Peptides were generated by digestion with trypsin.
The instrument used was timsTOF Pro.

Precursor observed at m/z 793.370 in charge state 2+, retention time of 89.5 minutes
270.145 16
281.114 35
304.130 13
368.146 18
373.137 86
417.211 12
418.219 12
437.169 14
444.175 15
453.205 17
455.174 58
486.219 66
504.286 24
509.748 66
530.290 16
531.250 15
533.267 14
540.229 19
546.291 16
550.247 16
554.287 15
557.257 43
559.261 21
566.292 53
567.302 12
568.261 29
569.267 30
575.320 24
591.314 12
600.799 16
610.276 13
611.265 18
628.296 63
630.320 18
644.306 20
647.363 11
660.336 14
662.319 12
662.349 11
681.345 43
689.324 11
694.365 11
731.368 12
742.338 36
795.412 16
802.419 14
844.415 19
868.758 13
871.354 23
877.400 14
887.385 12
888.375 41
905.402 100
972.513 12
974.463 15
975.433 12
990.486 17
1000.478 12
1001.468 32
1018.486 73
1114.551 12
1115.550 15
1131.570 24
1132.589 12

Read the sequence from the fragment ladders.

Neutral precursor mass: 1584.725 Da, from m/z 793.370 at charge 2+.

y series, read from the C-terminus, beginning at water plus a proton (19.018):
y2 281.114: +262.096 = a gap that fits D + F, or M + M (order open)
y3 368.146: +87.032 = S
y4 455.174: +87.028 = S
y5 568.261: +113.087 = L/I
y6 681.345: +113.084 = L/I
y7 844.415: +163.070 = Y
Beyond the last y ion, up to the whole peptide (MH+): 741.32 = residues not identified by this step

With a proton (1.007) as the starting point, the b ladder from the N-terminus reads:
b ion 373.137: +372.130 = residues not identified by this step
b ion 486.219: +113.082 = L/I
b ion 557.257: +71.038 = A
b ion 628.296: +71.039 = A
b ion 742.338: +114.042 = N
b ion 905.402: +163.064 = Y
b ion 1018.486: +113.084 = L/I
b ion 1131.570: +113.084 = L/I

Partial sequence: <372.130>LAANYLLSS<262.096>. Read L as L or I.

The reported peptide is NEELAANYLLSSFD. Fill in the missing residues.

- NEE: calculated 372.128, observed 372.130
- FD: calculated 262.095, observed 262.096
Its calculated mass is 1584.731 Da, and the precursor gives 1584.725.

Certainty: 0.99
Peaks accounted for: y2 at 281.114 | y3 at 368.146 | b3 at 373.137 | y4-H2O at 437.169 | y4 at 455.174 | b4 at 486.219 | internal-NYLL at 504.286 | b5-NH3 at 540.229 | y5-H2O at 550.247 | b5 at 557.257 | y5 at 568.261 | b6-NH3 at 611.265 | b6 at 628.296 | y6 at 681.345 | b7 at 742.338 | y7 at 844.415 | b8-H2O at 887.385 | b8-NH3 at 888.375 | b8 at 905.402 | a9 at 990.486 | b9-H2O at 1000.478 | b9-NH3 at 1001.468 | b9 at 1018.486 | b10-NH3 at 1114.551 | b10-NH3 isotope at 1115.550 | b10 at 1131.570